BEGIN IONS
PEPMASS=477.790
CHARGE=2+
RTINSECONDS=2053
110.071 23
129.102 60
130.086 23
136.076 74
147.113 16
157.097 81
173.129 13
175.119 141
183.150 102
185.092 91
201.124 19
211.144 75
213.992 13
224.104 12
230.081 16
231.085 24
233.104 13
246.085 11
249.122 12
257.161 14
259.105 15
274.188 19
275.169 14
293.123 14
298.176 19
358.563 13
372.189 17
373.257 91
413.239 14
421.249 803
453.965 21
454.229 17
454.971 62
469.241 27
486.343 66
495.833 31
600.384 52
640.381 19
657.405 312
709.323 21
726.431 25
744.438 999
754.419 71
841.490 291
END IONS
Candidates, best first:
  LPSGNLVVR, very high
Monoisotopic mass: 953.5658 Da | Intensity explained: 84% | Source protein: Protocadherin alpha-C1 (PCDHAC1, Q9H158) | Observed mass: 953.565 Da | Residues the ladder does not order: none
Annotated peaks:
157.10 int(PS-CO)
175.12 y1
183.15 a2
185.09 int(PS)
211.14 b2
257.16 y2-NH3
259.11 int(SGN)
274.19 y2
298.18 b3
372.19 int(SGNL)
373.26 y3
421.25 y8++
469.24 b5
486.34 y4
600.38 y5
640.38 y6-NH3
657.41 y6
726.43 y7-H2O
744.44 y7
841.49 y8

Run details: Sampled organism(s): Homo sapiens. For these spectra the fragmentation method was HCD.